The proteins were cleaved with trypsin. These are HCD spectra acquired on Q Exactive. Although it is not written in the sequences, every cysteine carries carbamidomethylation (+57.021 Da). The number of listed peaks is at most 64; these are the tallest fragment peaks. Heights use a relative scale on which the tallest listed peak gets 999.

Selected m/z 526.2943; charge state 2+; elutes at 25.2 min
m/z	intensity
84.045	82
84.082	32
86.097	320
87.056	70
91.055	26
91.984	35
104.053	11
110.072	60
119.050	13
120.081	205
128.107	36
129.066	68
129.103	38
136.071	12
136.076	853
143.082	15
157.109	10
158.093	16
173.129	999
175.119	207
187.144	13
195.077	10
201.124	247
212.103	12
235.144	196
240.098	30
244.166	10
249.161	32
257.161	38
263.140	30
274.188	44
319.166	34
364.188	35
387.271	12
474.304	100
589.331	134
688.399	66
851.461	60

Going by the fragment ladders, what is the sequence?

Precursor record: m/z 526.2943 | charge 2+ | neutral mass 1050.574 Da.

Take water plus a proton (19.018) as the start and read the y series from the C-terminus:
y1 175.119: +156.101 = R
y2 274.188: +99.069 = V
y3 387.271: +113.083 = L/I
y4 474.304: +87.033 = S
y5 589.331: +115.027 = D
y6 688.399: +99.068 = V
y7 851.461: +163.062 = Y
From the last y ion to the intact peptide (MH+): 200.12 = tentatively L/I + S, or T + V, order unknown

b series, read from the N-terminus, beginning at a proton (1.007):
b2 201.124: +200.117 = tentatively L/I + S, or T + V, order unknown
b3 364.188: +163.064 = Y

These steps get as far as [gap 200.117]YVDSLVR, leaving the gaps open. Each L may be isoleucine.

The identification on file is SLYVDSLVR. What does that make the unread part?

SL accounts for the 200.117 gap (calc. 200.116).
The peptide's calculated mass is 1050.571 Da.

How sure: almost certain
Explained peaks: 175.119: y_1 | 274.188: y_2 | 387.271: y_3 | 474.304: y_4 | 589.331: y_5 | 688.399: y_6 | 851.461: y_7 | 201.124: b_2 | 364.188: b_3 | 157.109: y_1-H2O | 158.093: y_1-NH3 | 257.161: y_2-NH3 | 173.129: a_2 | 235.144: YV-CO internal | 263.140: YV internal | 86.097: imm(L/I) | 136.076: imm(Y)